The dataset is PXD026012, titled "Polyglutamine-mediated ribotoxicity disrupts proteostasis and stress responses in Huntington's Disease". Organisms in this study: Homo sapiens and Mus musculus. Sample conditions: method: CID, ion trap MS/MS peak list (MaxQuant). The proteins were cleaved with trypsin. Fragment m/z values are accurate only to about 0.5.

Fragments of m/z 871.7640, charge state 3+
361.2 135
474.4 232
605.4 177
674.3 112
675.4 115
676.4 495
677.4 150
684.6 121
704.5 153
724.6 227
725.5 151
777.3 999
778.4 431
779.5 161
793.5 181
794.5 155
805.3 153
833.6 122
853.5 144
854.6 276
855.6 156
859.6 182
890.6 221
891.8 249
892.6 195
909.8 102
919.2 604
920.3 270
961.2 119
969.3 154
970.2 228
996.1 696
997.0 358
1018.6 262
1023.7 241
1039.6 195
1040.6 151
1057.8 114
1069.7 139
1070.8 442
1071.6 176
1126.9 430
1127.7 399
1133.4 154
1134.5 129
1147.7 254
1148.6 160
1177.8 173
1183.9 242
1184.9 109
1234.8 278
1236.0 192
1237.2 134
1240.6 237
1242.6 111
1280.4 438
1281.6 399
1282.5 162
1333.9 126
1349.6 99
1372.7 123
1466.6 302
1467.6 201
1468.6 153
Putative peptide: [Carbamyl]-VMYMGEEHLFSVEQITAMLLTK
Match confidence: leaning
Neutral mass: 2612.270 Da
Fragment annotation:
361.2 y_3
474.4 y_4
605.4 y_5
675.4 b_11-H2O++
676.4 y_6
677.4 y_6 13C
684.6 b_11++
777.3 y_7
778.4 y_7 13C
853.5 b_14-H2O++
890.6 y_8
919.2 b_15++
969.3 b_16++
996.1 b_17-H2O++
1018.6 y_9
1023.7 y_18++
1070.8 b_18++
1126.9 b_19++
1133.4 b_9
1134.5 b_9 13C
1147.7 y_10
1148.6 y_10 13C
1280.4 b_10
1281.6 b_10 13C
1333.9 y_12
1349.6 b_11-H2O
1466.6 b_12
1467.6 b_12 13C